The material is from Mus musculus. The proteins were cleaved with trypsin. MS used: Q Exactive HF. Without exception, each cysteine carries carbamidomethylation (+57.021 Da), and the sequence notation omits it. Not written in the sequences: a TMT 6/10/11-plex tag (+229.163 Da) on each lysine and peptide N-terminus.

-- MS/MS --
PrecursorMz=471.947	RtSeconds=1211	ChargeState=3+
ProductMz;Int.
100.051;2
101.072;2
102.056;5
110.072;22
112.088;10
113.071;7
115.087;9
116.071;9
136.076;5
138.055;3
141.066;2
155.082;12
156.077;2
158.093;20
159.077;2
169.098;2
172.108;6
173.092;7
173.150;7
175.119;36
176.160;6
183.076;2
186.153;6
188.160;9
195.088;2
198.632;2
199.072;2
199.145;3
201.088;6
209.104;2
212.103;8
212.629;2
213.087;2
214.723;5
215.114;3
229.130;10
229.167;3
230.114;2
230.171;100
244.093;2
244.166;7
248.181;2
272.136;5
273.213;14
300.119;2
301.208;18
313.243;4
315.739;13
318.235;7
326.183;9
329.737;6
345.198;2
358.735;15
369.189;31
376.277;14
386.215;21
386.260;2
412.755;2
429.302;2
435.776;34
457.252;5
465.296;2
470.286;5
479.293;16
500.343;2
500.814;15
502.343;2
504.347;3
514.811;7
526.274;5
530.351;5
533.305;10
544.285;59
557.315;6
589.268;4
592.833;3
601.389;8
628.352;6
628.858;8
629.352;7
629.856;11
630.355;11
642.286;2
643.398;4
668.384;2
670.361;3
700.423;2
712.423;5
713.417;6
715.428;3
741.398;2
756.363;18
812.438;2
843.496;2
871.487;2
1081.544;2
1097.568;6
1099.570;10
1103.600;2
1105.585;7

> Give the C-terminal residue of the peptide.
R, arginine.

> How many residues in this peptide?
Peptide length = 10 residues.

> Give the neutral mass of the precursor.
A neutral mass of 1412.819 Da follows from (m/z − 1.00728) × 3.

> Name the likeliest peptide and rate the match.
  AKPDSAPGGR [very high]

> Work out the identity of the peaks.
112.088 Imm-R-NH3, 158.093 y1-NH3+, 175.119 y1+, 212.103 PGG internal, 215.114 y2-NH3+, 229.130 y5++, 230.171 intact tag, 272.136 y3-NH3+, 273.213 a1+, 300.119 PDS internal, 301.208 b1+, 329.737 b2++, 369.189 y4-NH3+, 386.215 y4+, 435.776 b4++, 457.252 y5+, 470.286 b5-H2O++, 479.293 b5++, 514.811 b6++, 526.274 y6-H2O+, 544.285 y6+, 557.315 y9++, 642.286 y7-NH3+, 756.363 y8+

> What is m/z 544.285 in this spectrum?
For m/z 544.285, the assignment is y6+: the last 6 residues (SAPGGR), charge 1+.

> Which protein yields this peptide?
Ankyrin repeat and SOCS box protein 10 (Asb10, Q91ZT7), residues 140 to 149.

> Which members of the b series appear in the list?
b1, b2, b4, b5 and b6.